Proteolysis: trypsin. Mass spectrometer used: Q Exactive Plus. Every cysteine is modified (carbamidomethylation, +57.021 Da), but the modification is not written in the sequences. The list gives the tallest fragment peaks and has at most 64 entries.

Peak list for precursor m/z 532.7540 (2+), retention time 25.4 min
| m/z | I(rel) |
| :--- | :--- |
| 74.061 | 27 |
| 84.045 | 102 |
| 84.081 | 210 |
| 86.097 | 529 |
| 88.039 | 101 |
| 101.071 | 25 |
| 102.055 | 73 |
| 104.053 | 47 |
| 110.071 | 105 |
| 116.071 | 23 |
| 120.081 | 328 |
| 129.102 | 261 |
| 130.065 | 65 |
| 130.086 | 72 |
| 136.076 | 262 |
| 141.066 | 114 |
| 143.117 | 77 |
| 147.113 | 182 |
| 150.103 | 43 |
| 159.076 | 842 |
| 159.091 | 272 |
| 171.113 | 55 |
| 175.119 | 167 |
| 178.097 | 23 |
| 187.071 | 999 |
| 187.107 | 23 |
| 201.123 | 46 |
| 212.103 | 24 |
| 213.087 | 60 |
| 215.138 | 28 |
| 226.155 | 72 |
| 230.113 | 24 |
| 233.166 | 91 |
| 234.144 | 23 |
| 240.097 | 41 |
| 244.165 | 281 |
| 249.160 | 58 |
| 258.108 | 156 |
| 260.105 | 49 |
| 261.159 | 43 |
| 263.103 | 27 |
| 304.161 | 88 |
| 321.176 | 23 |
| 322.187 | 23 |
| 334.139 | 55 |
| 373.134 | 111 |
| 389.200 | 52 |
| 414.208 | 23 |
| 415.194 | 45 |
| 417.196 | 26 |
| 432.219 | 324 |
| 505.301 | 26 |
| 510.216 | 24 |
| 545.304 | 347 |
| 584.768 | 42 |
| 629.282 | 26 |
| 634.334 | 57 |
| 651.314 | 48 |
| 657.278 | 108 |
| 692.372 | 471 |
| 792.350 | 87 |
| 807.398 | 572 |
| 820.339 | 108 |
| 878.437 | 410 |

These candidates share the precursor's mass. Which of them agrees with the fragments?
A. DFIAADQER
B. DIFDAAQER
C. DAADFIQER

DAADFIQER, candidate C.

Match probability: 99%
Interpreted peaks: y1 175.12, y2 304.16, y3 432.22, y4 545.30, y5 692.37, y6 807.40, y7 878.44, b2 187.07, b3 258.11, b4 373.13, y3-H2O 414.21, y3-NH3 415.19, b3-H2O 240.10, a1 88.04, a2 159.08, a3 230.11, int. FI-CO 233.17, int. FI 261.16, int. DF 263.10, int. ADF 334.14, Imm-E-H2O 84.05, Imm-L/I 86.10, Imm-Q 101.07, Imm-E 102.06, Imm-F 120.08